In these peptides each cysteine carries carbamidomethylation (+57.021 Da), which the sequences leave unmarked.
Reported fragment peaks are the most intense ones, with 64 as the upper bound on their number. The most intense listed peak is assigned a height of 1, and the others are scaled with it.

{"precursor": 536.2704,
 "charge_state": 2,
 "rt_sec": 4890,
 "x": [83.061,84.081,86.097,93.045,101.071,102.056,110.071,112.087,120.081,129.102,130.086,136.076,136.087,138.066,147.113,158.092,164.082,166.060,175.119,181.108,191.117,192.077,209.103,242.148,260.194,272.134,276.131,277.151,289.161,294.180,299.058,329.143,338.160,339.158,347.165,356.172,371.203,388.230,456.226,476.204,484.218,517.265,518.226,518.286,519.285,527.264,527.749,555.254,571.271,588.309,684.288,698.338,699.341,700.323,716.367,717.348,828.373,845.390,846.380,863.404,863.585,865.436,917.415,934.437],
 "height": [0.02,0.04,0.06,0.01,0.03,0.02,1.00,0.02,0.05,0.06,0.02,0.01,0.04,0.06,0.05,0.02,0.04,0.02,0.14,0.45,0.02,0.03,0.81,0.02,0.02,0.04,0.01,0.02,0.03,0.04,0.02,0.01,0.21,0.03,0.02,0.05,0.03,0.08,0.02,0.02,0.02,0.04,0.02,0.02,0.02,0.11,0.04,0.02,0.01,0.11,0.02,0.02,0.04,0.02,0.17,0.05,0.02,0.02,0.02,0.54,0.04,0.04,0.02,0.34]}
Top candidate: HAFQAEVNR
ID confidence: 0.99
Modified residues: none | Chemical formula: C46H70N16O14 | Calculated mass: 1070.5257 Da | Mass error: +0.5 ppm | From protein: Endoplasmin (hsp90b1, Q7T3L3) | Taxon: Danio rerio | Neutral mass: 1070.526 Da
Peak assignments:
175.119,y1+
289.161,y2+
388.230,y3+
588.309,y5+
716.367,y6+
209.103,b2+
356.172,b3+
158.092,y1-NH3+
272.134,y2-NH3+
371.203,y3-NH3+
699.341,y6-NH3+
338.160,b3-H2O+
181.108,a2+
527.264,p-H2O++
329.143,int(QAE)
101.071,imm Q
102.056,imm E
110.071,imm H
112.087,imm R-NH3
120.081,imm F

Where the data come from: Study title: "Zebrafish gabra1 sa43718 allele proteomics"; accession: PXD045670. The specimen is from Danio rerio. Sample conditions: material: whole brain homogenate. Protein digestion was performed with trypsin. Data acquired on Q Exactive.